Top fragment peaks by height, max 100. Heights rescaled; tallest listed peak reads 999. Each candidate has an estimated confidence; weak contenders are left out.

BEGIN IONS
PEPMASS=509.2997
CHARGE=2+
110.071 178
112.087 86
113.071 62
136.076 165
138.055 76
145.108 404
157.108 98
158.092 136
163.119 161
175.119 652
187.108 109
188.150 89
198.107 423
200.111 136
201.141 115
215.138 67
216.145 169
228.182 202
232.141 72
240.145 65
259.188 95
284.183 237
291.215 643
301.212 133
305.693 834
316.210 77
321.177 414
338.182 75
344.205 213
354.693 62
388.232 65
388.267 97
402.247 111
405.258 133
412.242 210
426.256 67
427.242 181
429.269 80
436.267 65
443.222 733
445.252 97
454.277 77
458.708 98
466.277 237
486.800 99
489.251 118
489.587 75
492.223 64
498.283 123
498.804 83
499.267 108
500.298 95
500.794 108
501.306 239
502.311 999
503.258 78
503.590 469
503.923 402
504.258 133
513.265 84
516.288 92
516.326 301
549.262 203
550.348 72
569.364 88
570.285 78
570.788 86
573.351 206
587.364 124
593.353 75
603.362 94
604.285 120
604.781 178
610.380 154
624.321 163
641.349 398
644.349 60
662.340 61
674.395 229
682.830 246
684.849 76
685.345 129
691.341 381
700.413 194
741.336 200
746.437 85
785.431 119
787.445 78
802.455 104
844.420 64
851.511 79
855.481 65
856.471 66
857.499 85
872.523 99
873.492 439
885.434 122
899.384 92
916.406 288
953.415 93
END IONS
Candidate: (+144.10)-AQTAPNK(+144.10), 0.99
Modifications: an iTRAQ 4-plex tag on the N-terminus and an iTRAQ 4-plex tag on K7
Precursor mass error: -1.0 ppm
Matched intensity: 23%
Cleavages seen: 6 of 6
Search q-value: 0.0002
Protein: Alanine--tRNA ligase, cytoplasmic (Aars1, Q8BGQ7)
Residues: 783-789
Measured neutral mass: 1016.585 Da
Residues whose order the peaks leave open: none
Peak annotations:
intact tag 145.108
a1 188.150
b1 216.145
y1 291.215
a2 316.210
b2 344.205
y2-17 388.232
y2 405.258
b3-18 427.242
b3 445.252
b4-18 498.283
b4-17 499.267
p-18^2+ 500.298
y3 502.311
b4 516.288
y4 573.351
y5 674.395
y6-17 785.431
y6 802.455

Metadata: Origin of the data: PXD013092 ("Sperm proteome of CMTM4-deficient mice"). The analysed material came from Mus musculus. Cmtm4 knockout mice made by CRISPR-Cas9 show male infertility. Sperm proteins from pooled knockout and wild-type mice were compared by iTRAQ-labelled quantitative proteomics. Sample conditions: material: sperm; itraq mix: Cmtm4 knockout and wild type. The proteins were cleaved with trypsin. Instrument for these spectra: Q Exactive.